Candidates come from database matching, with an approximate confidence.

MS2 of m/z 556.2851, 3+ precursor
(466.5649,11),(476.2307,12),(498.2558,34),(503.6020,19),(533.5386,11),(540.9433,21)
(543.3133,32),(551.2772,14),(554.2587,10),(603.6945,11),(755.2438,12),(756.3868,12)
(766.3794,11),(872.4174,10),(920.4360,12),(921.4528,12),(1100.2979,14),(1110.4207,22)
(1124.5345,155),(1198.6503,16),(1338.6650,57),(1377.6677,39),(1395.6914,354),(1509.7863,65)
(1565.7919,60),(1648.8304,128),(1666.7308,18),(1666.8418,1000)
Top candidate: TGLGK[+86.0368]GFGDHIHWR
Chance of being right: 40%
Neutral mass: 1665.833 Da
Annotation: 498.2558 = y3 | 1124.5345 = y9 | 1338.6650 = y10 | 1395.6914 = y11 | 1565.7919 = y13 | 543.3133 = b5 | 554.2587 = y9-NH3++ | 1377.6677 = y11-H2O | 1666.8418 = parent

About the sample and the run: The material is from Mus musculus. Recorded for this sample: material: kidney. The protease used was trypsin. The experiment used timsTOF Pro as its mass spectrometer. Multiply charged fragments may be listed at their singly charged m/z, since the data were charge-deconvoluted.